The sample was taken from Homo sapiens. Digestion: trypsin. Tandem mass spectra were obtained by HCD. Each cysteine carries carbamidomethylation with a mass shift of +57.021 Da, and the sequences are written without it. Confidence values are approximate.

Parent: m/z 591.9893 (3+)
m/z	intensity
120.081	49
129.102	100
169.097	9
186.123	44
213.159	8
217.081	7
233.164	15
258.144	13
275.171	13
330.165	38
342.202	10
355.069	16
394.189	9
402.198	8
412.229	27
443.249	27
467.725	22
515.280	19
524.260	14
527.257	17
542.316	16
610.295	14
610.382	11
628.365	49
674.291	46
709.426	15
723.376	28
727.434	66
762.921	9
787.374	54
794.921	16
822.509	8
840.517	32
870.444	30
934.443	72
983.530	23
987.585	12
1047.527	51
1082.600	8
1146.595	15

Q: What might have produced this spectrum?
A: GKTDLLVLFLM[Oxidation]DHQK
Est. probability: 99%

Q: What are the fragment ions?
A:
275.17 y2
412.23 y3
527.26 y4
674.29 y5
787.37 y6
394.19 y6++
934.44 y7
467.73 y7++
1047.53 y8
1146.60 y9
794.92 y13++
186.12 b2
402.20 b4
515.28 b5
258.14 b5++
628.37 b6
727.43 b7
840.52 b8
987.59 b9
129.10 y1-H2O
610.30 y5-CH4SO
723.38 y6-CH4SO
870.44 y7-CH4SO
983.53 y8-CH4SO
1082.60 y9-CH4SO
762.92 y13-CH4SO++
169.10 b2-NH3
709.43 b7-H2O
822.51 b8-H2O
213.16 internal-LV
217.08 internal-TD
330.17 internal-TDL
342.20 internal-DLL
443.25 internal-TDLL
120.08 Imm-F

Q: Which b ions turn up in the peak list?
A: b2, b4, b5, b6, b7, b8 and b9.

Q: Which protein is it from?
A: DEP domain-containing protein 7 (DEPDC7, Q96QD5), residues 403 to 417.

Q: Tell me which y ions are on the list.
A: y2, y3, y4, y5, y6, y7, y8, y9 and y13.